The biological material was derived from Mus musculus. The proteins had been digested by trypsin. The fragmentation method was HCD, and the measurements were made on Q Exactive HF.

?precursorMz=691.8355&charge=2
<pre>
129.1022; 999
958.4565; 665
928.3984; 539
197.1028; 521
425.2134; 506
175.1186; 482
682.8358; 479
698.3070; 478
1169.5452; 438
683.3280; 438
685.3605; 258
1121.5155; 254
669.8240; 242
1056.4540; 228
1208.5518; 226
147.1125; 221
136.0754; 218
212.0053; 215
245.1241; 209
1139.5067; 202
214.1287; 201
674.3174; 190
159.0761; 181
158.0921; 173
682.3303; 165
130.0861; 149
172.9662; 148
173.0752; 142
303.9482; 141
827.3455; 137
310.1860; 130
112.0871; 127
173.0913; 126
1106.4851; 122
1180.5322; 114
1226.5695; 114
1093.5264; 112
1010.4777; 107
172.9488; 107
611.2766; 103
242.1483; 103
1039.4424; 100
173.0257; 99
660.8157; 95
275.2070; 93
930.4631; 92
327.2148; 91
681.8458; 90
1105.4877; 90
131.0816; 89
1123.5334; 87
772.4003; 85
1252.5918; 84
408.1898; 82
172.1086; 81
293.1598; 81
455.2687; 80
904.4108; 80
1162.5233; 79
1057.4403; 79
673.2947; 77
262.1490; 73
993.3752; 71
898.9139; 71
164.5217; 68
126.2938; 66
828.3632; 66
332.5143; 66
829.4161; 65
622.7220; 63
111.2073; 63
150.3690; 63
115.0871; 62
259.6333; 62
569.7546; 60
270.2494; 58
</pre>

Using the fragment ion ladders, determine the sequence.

Precursor neutral mass is 1381.656 Da (m/z 691.8355, charge state 2+).

Reading the y ions from the C-terminus, with water plus a proton (19.018) as the start:
y1 175.1186: +156.1008 = R
y2 262.1490: +87.0304 = S
y3 425.2134: +163.0644 = Y
y? 611.2766: +186.0632 = possibly W, or A + D, or E + G (order not shown)
y? 698.3070: +87.0304 = S
y? 827.3455: +129.0385 = E
y? 928.3984: +101.0529 = T
y? 1056.4540: +128.0556 = Q
y? 1169.5452: +113.0912 = L/I
Between the last y ion and the whole peptide (MH+): 213.12 = possibly G + R, or N + V (order not shown)

b ladder from the N-terminus, baseline proton = 1.007:
b2 214.1287: +213.1214 = possibly G + R, or N + V (order not shown)
b3 327.2148: +113.0861 = L/I
b4 455.2687: +128.0539 = Q
b6 685.3605: +230.0918 = possibly E + T, or M + V (order not shown)
b7 772.4003: +87.0398 = S
b8 829.4161: +57.0158 = G
b9 958.4565: +129.0404 = E
b10 1121.5155: +163.0590 = Y
b11 1208.5518: +87.0363 = S
Step from the last b ion to MH+ less water: 156.10 = R

Putting the steps together: [213.1214 Da]LQTESGEYSR. This is not a full sequence. Any L could be I.

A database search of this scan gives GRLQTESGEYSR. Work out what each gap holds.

213.1214 Da is GR, whose residues add up to 213.123.
The peptide's calculated mass is 1381.659 Da.

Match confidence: 0.99
Fragment matches: [(112.0871, "imm. R-NH3"), (136.0754, "imm. Y"), (158.0921, "y1-NH3"), (175.1186, "y1"), (197.1028, "b2-NH3"), (214.1287, "b2"), (242.1483, "int. LQ"), (245.1241, "y2-NH3"), (262.1490, "y2"), (310.1860, "b3-NH3"), (327.2148, "b3"), (408.1898, "y3-NH3"), (425.2134, "y3"), (455.2687, "b4"), (611.2766, "y5"), (682.8358, "prec-H2O^2+"), (683.3280, "prec-NH3^2+"), (685.3605, "b6"), (698.3070, "y6"), (772.4003, "b7"), (827.3455, "y7"), (829.4161, "b8"), (928.3984, "y8"), (930.4631, "a9"), (958.4565, "b9"), (1039.4424, "y9-NH3"), (1056.4540, "y9"), (1093.5264, "a10"), (1121.5155, "b10"), (1169.5452, "y10"), (1208.5518, "b11")]